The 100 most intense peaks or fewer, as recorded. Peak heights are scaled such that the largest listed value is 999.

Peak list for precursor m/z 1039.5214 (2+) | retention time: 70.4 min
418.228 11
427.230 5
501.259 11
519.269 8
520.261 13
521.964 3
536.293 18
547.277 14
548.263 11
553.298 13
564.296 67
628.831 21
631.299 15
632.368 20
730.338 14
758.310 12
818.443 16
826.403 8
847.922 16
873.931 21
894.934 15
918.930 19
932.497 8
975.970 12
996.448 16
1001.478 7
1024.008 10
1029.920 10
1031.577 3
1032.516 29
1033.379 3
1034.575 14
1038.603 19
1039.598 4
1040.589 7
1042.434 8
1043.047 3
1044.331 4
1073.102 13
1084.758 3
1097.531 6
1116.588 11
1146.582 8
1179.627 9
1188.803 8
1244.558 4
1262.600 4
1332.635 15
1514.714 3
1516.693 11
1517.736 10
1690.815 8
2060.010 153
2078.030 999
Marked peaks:
y4	418.228
y5	519.269
y6	632.368
y11	1116.588
y15^2	826.403
y17^2	918.930
b4	427.230
b5	564.296
b10	1146.582
b11^2	631.299
b12	1332.635
y5-18	501.259
b11-17	1244.558
a5	536.293
prec	2078.030
Top hit: QLNAHPWDALDANLTVGDK, 90%
Mods: none
Theoretical neutral mass: 2077.0229 Da
Error: +2.6 ppm
Backbone bonds with an ion: 10 of 18
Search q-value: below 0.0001
Protein match: 30S ribosomal protein S1 (SAMN05444388_11595, A0A1M6TFV7)
Protein positions: 286-304
Organism: Flavobacterium johnsoniae
Stretches of unproven order: Q1-L2, N3-A4, P6-D8, A9-L10, V16-K19

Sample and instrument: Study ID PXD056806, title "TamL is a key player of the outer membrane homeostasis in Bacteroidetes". The sample under study is from Flavobacterium johnsoniae. Conditions of this sample: medium: CYE medium. The sample was digested using trypsin. MS instrument: timsTOF Pro.